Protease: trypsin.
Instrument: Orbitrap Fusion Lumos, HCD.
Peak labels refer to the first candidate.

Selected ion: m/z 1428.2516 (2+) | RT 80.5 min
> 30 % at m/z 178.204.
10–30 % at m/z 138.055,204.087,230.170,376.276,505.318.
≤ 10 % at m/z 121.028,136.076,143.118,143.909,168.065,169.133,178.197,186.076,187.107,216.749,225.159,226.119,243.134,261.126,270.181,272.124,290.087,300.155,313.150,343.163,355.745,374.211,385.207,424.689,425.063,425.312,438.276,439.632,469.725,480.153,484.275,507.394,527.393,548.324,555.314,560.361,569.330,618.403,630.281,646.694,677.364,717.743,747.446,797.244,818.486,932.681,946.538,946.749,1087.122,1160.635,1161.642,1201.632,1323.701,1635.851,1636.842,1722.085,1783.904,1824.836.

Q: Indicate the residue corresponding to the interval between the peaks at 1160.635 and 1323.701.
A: Gap 163.066: tyrosine (Y), residue mass 163.063.

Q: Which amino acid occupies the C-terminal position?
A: Lysine, symbol K.

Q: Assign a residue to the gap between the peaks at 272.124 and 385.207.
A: The spacing comes out at 113.083. That corresponds to leucine or isoleucine (L/I), residue mass 113.084.

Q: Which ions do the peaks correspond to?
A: 376.276 [y_1 +K(+229.16)]; 505.318 [y_2 +E]; 618.403 [y_3 +L]; 747.446 [y_4 +E]; 818.486 [y_5 +A]; 946.538 [y_6 +Q]; 1160.635 [y_8 +VD]; 1323.701 [y_9 +Y]; 1635.851 [y_12 +PSQ]; 272.124 [b_3 +DVG]; 385.207 [b_4 +I]; 484.275 [b_5 +V]; 555.314 [b_6 +A]; 187.107 [a_2]; 270.181 [int(VGI)]; 313.150 [int(PSQ)]; 343.163 [int(VDQ)]; 136.076 [imm(Y)]; 230.170 [whole tag]; 1161.642 [y_8 isotope]; 1636.842 [y_12 isotope]

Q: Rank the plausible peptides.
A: DVGIVALEIYFPSQYVDQAELEK(+229.16) (prob. 0.99)

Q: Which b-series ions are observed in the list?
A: b3, b4, b5 and b6.

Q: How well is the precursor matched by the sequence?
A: The calculated m/z equals 1428.2494; accordingly, the error equals +1.5 ppm.

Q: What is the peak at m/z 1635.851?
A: At m/z 1635.851 the ion is y_12, which denotes the last 12 residues (PSQYVDQAELEK), charge 1+.

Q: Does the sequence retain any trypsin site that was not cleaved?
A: Zero.